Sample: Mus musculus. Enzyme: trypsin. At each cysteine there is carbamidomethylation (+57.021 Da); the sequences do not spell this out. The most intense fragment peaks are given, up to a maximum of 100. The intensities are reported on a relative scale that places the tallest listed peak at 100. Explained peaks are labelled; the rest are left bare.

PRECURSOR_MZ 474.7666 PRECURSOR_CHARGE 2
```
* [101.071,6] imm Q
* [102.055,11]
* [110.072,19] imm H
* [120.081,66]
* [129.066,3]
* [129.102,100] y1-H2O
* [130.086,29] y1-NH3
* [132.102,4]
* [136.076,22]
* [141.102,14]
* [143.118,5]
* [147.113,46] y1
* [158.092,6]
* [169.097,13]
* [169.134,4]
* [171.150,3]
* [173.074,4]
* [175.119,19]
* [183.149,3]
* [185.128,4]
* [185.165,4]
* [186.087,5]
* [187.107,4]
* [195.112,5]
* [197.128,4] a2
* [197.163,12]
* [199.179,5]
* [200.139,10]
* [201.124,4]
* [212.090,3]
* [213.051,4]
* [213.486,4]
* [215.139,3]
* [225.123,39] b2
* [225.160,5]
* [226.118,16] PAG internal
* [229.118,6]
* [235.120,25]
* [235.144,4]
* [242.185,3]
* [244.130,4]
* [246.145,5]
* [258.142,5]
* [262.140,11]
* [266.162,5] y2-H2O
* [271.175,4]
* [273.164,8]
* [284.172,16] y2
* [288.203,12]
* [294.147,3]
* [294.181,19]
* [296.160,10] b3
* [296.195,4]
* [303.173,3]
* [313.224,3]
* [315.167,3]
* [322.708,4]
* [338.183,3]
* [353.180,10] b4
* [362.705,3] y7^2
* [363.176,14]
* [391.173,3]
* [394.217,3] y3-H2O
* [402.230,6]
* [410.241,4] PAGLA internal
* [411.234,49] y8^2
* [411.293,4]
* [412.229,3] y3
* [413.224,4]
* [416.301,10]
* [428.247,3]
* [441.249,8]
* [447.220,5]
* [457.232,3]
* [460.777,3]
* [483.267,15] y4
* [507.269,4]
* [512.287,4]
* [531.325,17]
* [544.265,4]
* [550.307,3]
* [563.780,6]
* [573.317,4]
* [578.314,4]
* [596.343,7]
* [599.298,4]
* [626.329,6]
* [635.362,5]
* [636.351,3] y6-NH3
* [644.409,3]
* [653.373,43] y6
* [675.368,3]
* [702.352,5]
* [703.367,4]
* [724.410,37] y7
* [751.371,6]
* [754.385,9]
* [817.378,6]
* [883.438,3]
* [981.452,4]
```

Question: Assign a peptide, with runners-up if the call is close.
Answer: (fo)-VPAGLAQHK
ID confidence: 90%

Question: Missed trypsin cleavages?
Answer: None.